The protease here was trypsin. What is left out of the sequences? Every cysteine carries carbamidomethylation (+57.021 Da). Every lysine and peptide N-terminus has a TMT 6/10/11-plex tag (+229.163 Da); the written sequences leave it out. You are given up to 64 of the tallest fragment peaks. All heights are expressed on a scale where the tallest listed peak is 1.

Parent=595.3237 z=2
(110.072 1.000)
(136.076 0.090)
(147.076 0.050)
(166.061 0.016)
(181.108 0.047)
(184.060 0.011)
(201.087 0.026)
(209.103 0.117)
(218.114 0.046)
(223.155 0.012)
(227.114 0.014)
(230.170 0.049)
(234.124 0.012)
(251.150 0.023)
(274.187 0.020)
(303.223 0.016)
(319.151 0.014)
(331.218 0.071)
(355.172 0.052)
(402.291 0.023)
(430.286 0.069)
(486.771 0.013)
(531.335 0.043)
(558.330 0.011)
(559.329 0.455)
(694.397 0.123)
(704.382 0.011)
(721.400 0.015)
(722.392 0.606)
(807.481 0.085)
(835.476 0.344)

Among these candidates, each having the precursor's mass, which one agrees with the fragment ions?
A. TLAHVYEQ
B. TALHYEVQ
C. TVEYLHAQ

Answer: C

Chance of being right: 0.99
Explained peaks:
H immonium: 110.072
Y immonium: 136.076
y1: 147.076
internal-HA-CO: 181.108
y2-NH3: 201.087
internal-HA: 209.103
y2: 218.114
internal-LH-CO: 223.155
cleaved tag: 230.170
internal-LH: 251.150
a1: 303.223
b1: 331.218
y3: 355.172
a2: 402.291
b2: 430.286
b6++: 486.771
a3: 531.335
b3: 559.329
a4: 694.397
b4-H2O: 704.382
b4: 722.392
a5: 807.481
b5: 835.476